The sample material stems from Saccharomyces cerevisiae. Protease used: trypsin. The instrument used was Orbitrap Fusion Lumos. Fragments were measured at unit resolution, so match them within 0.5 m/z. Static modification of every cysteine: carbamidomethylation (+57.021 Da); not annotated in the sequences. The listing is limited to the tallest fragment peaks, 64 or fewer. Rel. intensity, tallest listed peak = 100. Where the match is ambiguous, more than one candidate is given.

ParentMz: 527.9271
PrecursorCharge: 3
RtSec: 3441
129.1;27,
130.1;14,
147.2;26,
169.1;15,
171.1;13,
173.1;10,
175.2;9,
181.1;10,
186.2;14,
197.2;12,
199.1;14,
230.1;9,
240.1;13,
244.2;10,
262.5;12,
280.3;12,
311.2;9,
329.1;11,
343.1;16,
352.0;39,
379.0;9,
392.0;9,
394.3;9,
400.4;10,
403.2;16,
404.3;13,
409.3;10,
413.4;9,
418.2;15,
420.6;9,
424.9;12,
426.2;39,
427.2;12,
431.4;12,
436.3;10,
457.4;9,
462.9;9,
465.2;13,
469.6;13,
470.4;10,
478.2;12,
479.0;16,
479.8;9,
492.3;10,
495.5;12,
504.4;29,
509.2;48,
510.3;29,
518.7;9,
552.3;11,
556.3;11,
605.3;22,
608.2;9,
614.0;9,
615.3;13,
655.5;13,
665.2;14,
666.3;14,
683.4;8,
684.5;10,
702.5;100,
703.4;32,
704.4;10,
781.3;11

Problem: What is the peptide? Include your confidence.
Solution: SST(+79.97)PVNDVPTTAGKK
Confidence: strong
Next best: nothing close

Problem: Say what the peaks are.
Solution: 147.2 [y1], 175.2 [b2], 352.0 [y7(2+)], 403.2 [y4], 495.5 [precursor-H3PO4(3+)], 504.4 [y5], 552.3 [b5], 605.3 [y6 or b13-H3PO4(2+)], 614.0 [y12(2+)], 666.3 [b6], 702.5 [y7], 703.4 [y7 isotope], 781.3 [b7]

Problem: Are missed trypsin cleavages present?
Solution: n = 1; after K14.

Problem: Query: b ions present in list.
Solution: b2, b5, b6 and b7.

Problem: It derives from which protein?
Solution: Putative ATP-dependent RNA helicase YLR419W (YLR419W, Q06698), residues 11 to 25.